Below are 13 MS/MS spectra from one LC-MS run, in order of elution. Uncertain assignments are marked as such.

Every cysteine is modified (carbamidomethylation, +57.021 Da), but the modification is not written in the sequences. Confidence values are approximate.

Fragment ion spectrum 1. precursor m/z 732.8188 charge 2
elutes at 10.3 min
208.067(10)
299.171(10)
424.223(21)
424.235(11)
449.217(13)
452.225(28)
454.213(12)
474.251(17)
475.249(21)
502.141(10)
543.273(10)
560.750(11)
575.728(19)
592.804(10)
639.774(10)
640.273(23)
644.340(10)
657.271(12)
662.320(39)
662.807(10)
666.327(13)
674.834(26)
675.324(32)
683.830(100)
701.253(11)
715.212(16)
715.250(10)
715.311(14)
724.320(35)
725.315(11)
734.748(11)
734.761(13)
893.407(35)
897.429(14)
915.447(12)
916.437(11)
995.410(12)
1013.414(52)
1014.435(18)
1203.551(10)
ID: SVQHPSSTS[Phospho]PTEK [likely]; else SVQHPSS[Phospho]TSPTEK [unlikely]
The peaks do not settle the modification site.
Matched peaks (first sequence): b4 = 452.23; y4 = 474.25; y5-H3PO4 = 543.27; y11++ = 639.77; precursor-H3PO4++ = 683.83; precursor-NH3++ = 724.32; b9-H3PO4 = 893.41; y9-H3PO4 = 915.45; y9-H2O = 995.41; y9 = 1013.41

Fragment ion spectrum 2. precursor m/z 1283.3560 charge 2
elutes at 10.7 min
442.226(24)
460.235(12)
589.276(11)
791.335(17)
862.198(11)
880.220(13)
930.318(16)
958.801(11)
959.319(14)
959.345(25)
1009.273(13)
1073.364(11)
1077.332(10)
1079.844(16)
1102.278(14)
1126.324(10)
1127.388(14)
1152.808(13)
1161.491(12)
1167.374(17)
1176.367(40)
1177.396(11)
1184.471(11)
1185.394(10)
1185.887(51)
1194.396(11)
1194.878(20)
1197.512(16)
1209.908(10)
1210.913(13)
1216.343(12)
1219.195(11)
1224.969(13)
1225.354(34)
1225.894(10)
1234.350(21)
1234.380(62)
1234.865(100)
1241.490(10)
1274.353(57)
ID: ESEHDS[Phospho]DESS[Phospho]DDDS[Phospho]DSEEPSK [unlikely]; else ES[Phospho]EHDSDESS[Phospho]DDDS[Phospho]DSEEPSK [unlikely]; else ESEHDS[Phospho]DES[Phospho]SDDDS[Phospho]DSEEPSK [unlikely]; else ES[Phospho]EHDSDES[Phospho]SDDDS[Phospho]DSEEPSK [unlikely]
The peaks do not settle the modification site.
Matched peaks (first sequence): y4-H2O = 442.23; y4 = 460.24; y5 = 589.28; y7 = 791.34; b7 = 880.22; b8 = 1009.27; y9 = 1073.36; y18-NH3++ = 1102.28; y19-H3PO4++ = 1126.32; precursor-H3PO4++ = 1234.38; precursor-H2O++ = 1274.35

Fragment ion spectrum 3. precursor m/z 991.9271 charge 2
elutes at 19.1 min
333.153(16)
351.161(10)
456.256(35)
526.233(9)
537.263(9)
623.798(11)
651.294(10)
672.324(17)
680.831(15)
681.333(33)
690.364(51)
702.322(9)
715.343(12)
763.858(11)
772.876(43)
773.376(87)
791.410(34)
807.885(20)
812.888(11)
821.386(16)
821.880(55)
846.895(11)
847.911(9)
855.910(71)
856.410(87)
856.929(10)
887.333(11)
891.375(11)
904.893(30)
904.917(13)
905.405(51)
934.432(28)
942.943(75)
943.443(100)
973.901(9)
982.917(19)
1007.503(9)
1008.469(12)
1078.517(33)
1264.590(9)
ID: SSPS[Phospho]PSPGQASETPHPRPS [possible]; else SSPSPS[Phospho]PGQASETPHPRPS [possible]
The peaks do not settle the modification site.
Protein's organism: Homo sapiens
Matched peaks (first sequence): y4 = 456.26; y12-NH3++ = 623.80; y13-NH3++ = 672.32; y13++ = 680.83; y6 = 690.36; y14-H2O++ = 715.34; b16-H3PO4++ = 763.86; y15++ = 772.88; y7 = 791.41; y17-H3PO4++ = 855.91; y17-H3PO4++ M+1 = 856.41; b9-H2O = 887.33; y17++ = 904.89; precursor-H3PO4++ = 942.94; precursor-H3PO4++ M+1 = 943.44; precursor-H2O++ = 982.92; y9 = 1007.50; y10 = 1078.52

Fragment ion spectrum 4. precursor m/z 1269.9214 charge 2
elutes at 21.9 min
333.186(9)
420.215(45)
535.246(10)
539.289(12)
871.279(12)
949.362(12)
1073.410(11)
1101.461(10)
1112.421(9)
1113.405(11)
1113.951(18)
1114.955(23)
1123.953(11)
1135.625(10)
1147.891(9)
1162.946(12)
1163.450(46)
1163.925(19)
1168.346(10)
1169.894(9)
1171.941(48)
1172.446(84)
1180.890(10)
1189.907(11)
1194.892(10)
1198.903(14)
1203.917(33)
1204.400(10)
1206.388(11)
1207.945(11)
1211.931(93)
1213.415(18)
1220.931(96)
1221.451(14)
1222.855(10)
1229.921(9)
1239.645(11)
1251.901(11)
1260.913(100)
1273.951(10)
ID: EDLTS[Phospho]DEEQRS[Phospho]S[Phospho]EEEDSASR [unlikely]; else EDLT[Phospho]S[Phospho]DEEQRSS[Phospho]EEEDSASR [unlikely]; else EDLT[Phospho]S[Phospho]DEEQRS[Phospho]SEEEDSASR [unlikely]; else EDLT[Phospho]SDEEQRS[Phospho]S[Phospho]EEEDSASR [unlikely]
The peaks do not settle the modification site.
Matched peaks (first sequence): y3 = 333.19; y4 = 420.22; y5 = 535.25; y18++ = 1147.89; precursor-H3PO4++ = 1220.93; precursor-H2O++ = 1260.91

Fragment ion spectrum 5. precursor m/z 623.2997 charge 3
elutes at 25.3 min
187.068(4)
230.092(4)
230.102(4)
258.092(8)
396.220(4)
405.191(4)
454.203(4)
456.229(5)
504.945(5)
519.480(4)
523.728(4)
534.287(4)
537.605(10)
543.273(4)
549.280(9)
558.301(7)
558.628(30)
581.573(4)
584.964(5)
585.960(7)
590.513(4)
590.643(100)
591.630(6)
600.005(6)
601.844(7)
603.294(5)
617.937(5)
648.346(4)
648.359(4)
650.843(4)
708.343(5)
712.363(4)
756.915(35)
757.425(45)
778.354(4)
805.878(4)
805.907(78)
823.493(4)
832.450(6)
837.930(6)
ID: unknown

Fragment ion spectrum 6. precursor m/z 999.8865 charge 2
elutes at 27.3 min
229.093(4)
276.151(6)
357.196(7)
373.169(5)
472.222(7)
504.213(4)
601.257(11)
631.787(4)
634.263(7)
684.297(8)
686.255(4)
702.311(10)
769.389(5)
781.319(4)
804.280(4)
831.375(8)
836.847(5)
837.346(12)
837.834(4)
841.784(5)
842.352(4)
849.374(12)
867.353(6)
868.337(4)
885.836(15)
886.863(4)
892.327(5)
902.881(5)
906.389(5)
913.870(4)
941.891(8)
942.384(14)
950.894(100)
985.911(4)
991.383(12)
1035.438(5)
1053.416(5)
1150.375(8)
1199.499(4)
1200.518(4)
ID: PMKDETFGEYS[Phospho]DNEEK [probable]; else PMKDETFGEY[Phospho]SDNEEK [unlikely]
The peaks do not settle the modification site.
Theoretical neutral mass: 1997.7602 Da
Intensity explained: 67%
Matched peaks (first sequence): y2 = 276.15; b3 = 357.20; int. KDE = 373.17; b4 = 472.22; b5 = 601.26; y5 = 634.26; b6-H2O = 684.30; b6 = 702.31; b7-H2O = 831.38; y14-H3PO4++ = 836.85; b7 = 849.37; y14++ = 885.84; b8 = 906.39; precursor-H3PO4++ = 950.89; precursor-NH3++ = 991.38; b9 = 1035.44; y9 = 1150.38; y10-H3PO4 = 1199.50

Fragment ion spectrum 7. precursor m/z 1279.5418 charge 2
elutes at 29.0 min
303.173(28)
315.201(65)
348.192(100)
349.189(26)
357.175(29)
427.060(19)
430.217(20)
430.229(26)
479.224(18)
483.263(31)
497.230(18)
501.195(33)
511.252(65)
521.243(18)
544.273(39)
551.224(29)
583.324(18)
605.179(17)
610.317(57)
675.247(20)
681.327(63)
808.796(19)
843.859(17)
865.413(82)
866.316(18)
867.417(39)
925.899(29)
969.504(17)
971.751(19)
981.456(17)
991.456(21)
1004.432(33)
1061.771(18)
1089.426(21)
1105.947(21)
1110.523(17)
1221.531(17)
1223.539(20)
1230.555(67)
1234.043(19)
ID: LAYYVQEQDSGQSGS[Phospho]PSHNDPAK [probable]
Theoretical neutral mass: 2557.0758 Da
Intensity explained: 59%
Protein's organism: Homo sapiens
Matched peaks: y3 = 315.20; b3 = 348.19; int. VQE = 357.18; y4 = 430.23; b4 = 511.25; y5 = 544.27; b5 = 610.32; y6 = 681.33; y8 = 865.41; b7 = 867.42; y18-H3PO4++ = 925.90; y10-H3PO4 = 991.46; y10 = 1089.43; y20++ = 1105.95; b9 = 1110.52; precursor-H3PO4++ = 1230.56

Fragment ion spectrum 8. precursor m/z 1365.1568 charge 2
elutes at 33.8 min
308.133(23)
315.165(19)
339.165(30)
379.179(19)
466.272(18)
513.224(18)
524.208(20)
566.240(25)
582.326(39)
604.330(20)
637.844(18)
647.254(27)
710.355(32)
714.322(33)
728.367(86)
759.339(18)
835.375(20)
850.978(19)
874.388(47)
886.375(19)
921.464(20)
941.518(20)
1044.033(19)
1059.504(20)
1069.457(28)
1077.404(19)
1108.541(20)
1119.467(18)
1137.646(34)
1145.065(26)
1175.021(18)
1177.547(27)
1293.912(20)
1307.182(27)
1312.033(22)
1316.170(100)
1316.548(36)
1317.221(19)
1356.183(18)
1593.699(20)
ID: S[Phospho]TAQQELDGKPASPTPVIVASHTANK via the M+2 peak [unlikely]; else S[Phospho]TAQQELDGKPASPTPVIVASHTAN[Deamidated]K via the M+1 peak [unlikely]; else S[Phospho]TAQQ[Deamidated]ELDGKPASPTPVIVASHTANK via the M+1 peak [unlikely]; else S[Phospho]TAQ[Deamidated]QELDGKPASPTPVIVASHTANK via the M+1 peak [unlikely]
The extra dalton could be deamidation or an isotope peak.
Matched peaks (first sequence): y3-NH3 = 315.17; y7-H2O = 710.36; y7 = 728.37; y17-NH3++ = 850.98

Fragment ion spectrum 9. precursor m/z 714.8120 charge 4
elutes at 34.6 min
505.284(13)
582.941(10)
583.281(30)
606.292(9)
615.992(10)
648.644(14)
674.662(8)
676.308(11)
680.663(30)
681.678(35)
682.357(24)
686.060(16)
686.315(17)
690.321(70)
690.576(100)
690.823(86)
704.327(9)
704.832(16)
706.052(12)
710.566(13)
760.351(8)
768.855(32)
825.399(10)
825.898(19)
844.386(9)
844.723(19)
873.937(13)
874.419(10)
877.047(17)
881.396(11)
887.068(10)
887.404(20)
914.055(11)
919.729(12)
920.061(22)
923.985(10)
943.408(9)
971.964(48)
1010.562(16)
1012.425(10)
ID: VQEREN[Deamidated]GES[Phospho]PLELEQLDQHHEMK [possible]; else VQ[Deamidated]ERENGES[Phospho]PLELEQLDQHHEMK [unlikely]
Matched peaks (first sequence): y9++ = 583.28; b12-H3PO4++ = 676.31; precursor-H3PO4++++ = 690.32; precursor-H3PO4++++ M+1 = 690.58; precursor-H3PO4++++ M+2 = 690.82; y11++ = 704.33; precursor-NH3++++ = 710.57; y12-NH3++ = 760.35; y12++ = 768.86; y13++ = 825.40; y13++ M+1 = 825.90; y14++ = 873.94; y21+++ = 877.05; y22+++ = 919.73; y22+++ M+1 = 920.06; b8 = 943.41; b9-H3PO4 = 1012.43

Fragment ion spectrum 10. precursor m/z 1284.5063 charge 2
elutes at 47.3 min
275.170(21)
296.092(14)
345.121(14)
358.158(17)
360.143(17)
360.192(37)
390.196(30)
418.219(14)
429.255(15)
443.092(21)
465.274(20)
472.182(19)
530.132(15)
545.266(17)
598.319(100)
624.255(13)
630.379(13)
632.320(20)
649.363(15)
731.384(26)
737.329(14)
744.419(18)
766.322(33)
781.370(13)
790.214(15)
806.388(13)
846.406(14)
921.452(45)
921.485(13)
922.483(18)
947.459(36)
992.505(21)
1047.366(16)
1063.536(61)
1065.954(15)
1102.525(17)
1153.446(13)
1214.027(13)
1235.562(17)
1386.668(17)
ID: AAPQCHTLLAPEMEDNEMSCS[Phospho]P [likely]; else AAPQCHTLLAPEMEDNEMS[Phospho]CSP [unlikely]
The peaks do not settle the modification site.
Protein's organism: Homo sapiens
Matched peaks (first sequence): y3-H3PO4 = 345.12; y3 = 443.09; y4 = 530.13; int. PQCHT = 624.26; b7 = 766.32; y6 = 790.21; b9 = 992.51; b10 = 1063.54

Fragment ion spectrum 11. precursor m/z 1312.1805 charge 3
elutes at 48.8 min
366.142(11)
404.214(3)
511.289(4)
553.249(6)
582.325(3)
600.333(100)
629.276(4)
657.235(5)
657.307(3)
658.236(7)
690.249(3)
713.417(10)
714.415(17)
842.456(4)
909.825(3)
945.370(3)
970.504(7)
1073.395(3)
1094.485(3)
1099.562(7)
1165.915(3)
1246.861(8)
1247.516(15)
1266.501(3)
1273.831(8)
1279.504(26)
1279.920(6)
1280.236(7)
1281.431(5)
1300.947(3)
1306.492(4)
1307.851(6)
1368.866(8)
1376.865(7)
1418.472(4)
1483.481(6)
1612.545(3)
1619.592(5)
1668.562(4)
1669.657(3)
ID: NGFPHPEPDCNPS[Phospho]EAASEES[Phospho]NS[Phospho]EIEQEIPVEQK [unlikely]; else NGFPHPEPDCNPSEAAS[Phospho]EES[Phospho]NS[Phospho]EIEQEIPVEQK [unlikely]; else NGFPHPEPDCNPS[Phospho]EAAS[Phospho]EESNS[Phospho]EIEQEIPVEQK [unlikely]; else NGFPHPEPDCNPS[Phospho]EAAS[Phospho]EES[Phospho]NSEIEQEIPVEQK [unlikely]
The peaks do not settle the modification site.
Matched peaks (first sequence): y3 = 404.21; b5 = 553.25; y5-H2O = 582.33; y5 = 600.33; y6 = 713.42; y7 = 842.46; y8 = 970.50; b19++ = 1073.40; y9 = 1099.56; precursor-H3PO4+++ = 1279.50; precursor-NH3+++ = 1306.49; b24++ = 1418.47

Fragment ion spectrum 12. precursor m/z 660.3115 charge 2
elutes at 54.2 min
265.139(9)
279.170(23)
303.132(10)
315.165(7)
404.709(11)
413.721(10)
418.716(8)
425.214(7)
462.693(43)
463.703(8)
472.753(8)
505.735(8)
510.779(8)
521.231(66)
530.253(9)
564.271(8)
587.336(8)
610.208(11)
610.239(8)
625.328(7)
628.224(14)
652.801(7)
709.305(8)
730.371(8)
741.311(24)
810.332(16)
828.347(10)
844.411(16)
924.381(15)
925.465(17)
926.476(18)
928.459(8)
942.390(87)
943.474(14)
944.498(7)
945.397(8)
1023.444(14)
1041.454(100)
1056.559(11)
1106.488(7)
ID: KSS[Phospho]TGSISNVLF [unlikely]; else KS[Phospho]STGSISNVLF [unlikely]; else KSST[Phospho]GSISNVLF [unlikely]; else KSSTGS[Phospho]ISNVLF [unlikely]
The peaks do not settle the modification site.
Protein's organism: Homo sapiens
Matched peaks (first sequence): y2 = 279.17; int. ISN = 315.17; b9-H2O++ = 462.69; b10++ = 521.23; b6-H3PO4 = 530.25; b6-H2O = 610.21; b6 = 628.22; b8-H3PO4 = 730.37; b7 = 741.31; b8-H2O = 810.33; b8 = 828.35; b9-H3PO4 = 844.41; b9-H2O = 924.38; b9 = 942.39; b10-H3PO4 = 943.47; b10-H2O = 1023.44; b10 = 1041.45; b11-H3PO4 = 1056.56

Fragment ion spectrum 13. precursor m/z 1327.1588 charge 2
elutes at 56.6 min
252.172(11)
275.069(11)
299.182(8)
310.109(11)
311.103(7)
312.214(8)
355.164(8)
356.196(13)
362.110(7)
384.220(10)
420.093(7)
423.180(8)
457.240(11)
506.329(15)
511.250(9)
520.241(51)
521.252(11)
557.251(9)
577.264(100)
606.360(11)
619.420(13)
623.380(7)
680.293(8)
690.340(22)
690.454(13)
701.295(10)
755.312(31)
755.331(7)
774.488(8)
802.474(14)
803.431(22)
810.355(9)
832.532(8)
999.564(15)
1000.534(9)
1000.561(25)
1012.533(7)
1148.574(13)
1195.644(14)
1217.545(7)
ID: DSDKPET[Phospho]PPVVNVPVPVLIGPISGM[Oxidation] [likely]; else DS[Phospho]DKPETPPVVNVPVPVLIGPISGM[Oxidation] [unlikely]
The peaks do not settle the modification site.
Protein's organism: Homo sapiens
Matched peaks (first sequence): y3 = 310.11; int. PVPVL = 506.33; y5 = 520.24; y6 = 577.26; int. PPVVNV = 606.36; int. PVPVLI = 619.42; b12++ = 680.29; y7 = 690.34; b7-H3PO4 = 755.31; y8 = 803.43; b24-H3PO4++ = 1195.64

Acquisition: Species: Homo sapiens. The digesting enzyme was trypsin. Instrument of acquisition: autoflex.